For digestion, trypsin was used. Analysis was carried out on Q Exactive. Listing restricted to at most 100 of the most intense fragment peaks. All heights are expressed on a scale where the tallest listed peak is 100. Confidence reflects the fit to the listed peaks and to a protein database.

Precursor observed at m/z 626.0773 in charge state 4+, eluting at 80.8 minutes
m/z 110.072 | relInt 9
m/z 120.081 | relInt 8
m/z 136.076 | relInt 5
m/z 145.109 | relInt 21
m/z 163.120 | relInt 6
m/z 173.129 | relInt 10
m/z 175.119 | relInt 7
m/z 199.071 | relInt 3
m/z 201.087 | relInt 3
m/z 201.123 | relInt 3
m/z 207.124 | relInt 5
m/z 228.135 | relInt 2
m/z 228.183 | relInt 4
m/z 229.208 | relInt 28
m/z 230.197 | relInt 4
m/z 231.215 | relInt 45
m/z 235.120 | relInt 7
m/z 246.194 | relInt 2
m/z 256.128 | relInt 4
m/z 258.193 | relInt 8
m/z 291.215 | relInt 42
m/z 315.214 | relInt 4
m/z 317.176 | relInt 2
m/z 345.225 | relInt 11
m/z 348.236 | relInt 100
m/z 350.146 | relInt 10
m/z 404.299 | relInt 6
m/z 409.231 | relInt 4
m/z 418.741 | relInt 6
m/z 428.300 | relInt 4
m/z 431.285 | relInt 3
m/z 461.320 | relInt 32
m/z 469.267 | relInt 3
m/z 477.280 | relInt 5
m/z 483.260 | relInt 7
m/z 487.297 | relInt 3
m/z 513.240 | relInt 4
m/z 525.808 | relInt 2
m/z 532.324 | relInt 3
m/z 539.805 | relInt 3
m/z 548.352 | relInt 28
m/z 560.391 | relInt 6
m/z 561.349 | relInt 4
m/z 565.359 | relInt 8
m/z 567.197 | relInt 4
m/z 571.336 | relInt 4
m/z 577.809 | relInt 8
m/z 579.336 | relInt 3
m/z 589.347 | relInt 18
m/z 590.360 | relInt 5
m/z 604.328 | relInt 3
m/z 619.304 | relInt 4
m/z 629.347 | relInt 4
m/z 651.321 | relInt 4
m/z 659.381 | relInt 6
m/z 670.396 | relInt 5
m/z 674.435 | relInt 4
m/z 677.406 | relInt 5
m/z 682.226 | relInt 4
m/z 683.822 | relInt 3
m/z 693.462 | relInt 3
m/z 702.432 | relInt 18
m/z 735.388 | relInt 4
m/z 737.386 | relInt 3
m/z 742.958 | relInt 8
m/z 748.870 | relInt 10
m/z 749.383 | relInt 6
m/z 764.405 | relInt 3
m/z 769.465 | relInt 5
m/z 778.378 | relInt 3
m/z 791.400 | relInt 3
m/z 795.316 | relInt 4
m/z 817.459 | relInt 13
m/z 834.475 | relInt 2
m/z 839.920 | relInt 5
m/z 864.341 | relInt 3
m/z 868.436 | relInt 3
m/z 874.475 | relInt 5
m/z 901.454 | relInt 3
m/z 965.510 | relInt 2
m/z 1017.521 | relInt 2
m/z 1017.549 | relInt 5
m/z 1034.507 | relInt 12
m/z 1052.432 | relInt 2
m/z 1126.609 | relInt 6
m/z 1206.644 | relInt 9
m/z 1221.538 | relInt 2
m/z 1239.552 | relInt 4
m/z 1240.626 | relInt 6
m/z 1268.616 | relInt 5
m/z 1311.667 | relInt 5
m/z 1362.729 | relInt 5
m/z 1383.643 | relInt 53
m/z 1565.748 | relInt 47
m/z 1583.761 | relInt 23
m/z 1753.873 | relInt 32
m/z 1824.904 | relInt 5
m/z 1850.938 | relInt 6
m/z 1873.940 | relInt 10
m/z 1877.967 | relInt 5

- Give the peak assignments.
  110.072 = Imm-H; 120.081 = Imm-F; 145.109 = whole tag; 173.129 = internal LS-CO; 201.087 = internal AE; 201.123 = internal LS; 207.124 = internal PH-CO; 230.197 = a1; 235.120 = internal PH; 258.193 = b1; 291.215 = y1; 345.225 = b2; 348.236 = y2; 350.146 = internal PHD; 461.320 = y3; 548.352 = y4; 561.349 = a4; 571.336 = b4-H2O; 589.347 = b4; 659.381 = y5-H2O; 674.435 = a5; 683.822 = b11-NH3(2+); 702.432 = b5; 748.870 = b12(2+); 817.459 = b6; 839.920 = b14-H2O(2+); 868.436 = b15-H2O(2+); 874.475 = b7; 1034.507 = b8; 1240.626 = a10; 1268.616 = b10; 1383.643 = b11; 1565.748 = b13-H2O; 1583.761 = b13; 1753.873 = b15; 1824.904 = b16

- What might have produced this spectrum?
  (+144.10)-LSPFLN(+0.98)GC(+57.02)PHDLSLGAESLGK(+144.10)
Posterior probability: 99%

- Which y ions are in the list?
  y1, y2, y3 and y4.

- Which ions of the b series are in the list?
  b1, b2, b4, b5, b6, b7, b8, b10, b11, b12, b13, b15 and b16.

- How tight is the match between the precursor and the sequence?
  Error in ppm: -3.0 (calculated m/z 626.0792).